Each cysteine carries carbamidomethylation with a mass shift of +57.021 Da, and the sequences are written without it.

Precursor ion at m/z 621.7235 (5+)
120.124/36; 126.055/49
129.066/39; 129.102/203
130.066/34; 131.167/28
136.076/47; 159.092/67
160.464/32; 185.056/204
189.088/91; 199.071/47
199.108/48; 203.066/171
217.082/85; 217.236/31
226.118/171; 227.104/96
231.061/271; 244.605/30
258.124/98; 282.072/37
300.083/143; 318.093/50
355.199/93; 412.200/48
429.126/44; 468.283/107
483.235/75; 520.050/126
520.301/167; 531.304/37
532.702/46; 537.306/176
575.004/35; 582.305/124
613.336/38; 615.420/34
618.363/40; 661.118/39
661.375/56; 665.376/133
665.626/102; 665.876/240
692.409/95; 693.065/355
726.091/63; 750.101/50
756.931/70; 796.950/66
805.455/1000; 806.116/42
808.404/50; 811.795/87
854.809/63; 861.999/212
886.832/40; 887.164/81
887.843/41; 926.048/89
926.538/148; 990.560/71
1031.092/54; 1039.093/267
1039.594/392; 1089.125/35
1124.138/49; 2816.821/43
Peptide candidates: {"DDSEPQWAVPEKLPEIIPRIAREKSNS": 0.99}
Chemical formula: C136H218N38O45
Theoretical neutral mass: 3103.5938 Da
Precursor error: -4.1 ppm
Explained intensity: 68%
Bond coverage: 13 of 26
Protein: Kinesin-like protein KIF20B isoform X1 (LOC113499871, A0A7E5W7P1)
Protein positions: 964-990
Species: Trichoplusia ni
Measured neutral mass: 3103.581 Da
Peak identities:
y(14) 2+	805.455
y(18) 2+ M+1	1039.594
y(18) 3+	693.065
b(2)	231.061
y(18) 2+	1039.093
y(15) 2+	861.999
y(14) 3+	537.306
a(2)	203.066
internal PQ	226.118
b(3)-H2O	300.083
internal PQWAV	582.305
internal PEKL	468.283
internal WA	258.124
internal EP	227.104
y(12) 2+	692.409
internal PEK	355.199
internal SE-CO	189.088
y(16) 2+	926.048
y(21) 3+	811.795
internal SE	217.082
y(23) 3+ M+1	887.164
internal PQWA	483.235
y(17) 2+	990.560
y(13) 2+	756.931
W immonium	159.092
y(14)-NH3 2+	796.950
y(19) 3+	726.091
b(3)	318.093
y(20) 2+	1124.138
internal PQW	412.200
internal EP-CO	199.108
internal SE-H2O	199.071
b(4)-H2O	429.126
y(23) 3+	886.832
y(15) 3+	575.004

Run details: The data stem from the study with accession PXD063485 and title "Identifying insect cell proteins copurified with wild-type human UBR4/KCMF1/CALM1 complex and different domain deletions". The sample under study is from Trichoplusia ni. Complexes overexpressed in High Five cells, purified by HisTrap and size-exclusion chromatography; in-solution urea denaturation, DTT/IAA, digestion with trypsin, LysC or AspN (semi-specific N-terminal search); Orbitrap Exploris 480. Experimental condition: strain: High Five cells; material: purified recombinant human UBR4/KCMF1/CALM1 complex with copurified insect proteins; extract: HisTrap affinity and size-exclusion purification. The digest was prepared with Asp-N. These are HCD spectra acquired on Orbitrap Exploris 480.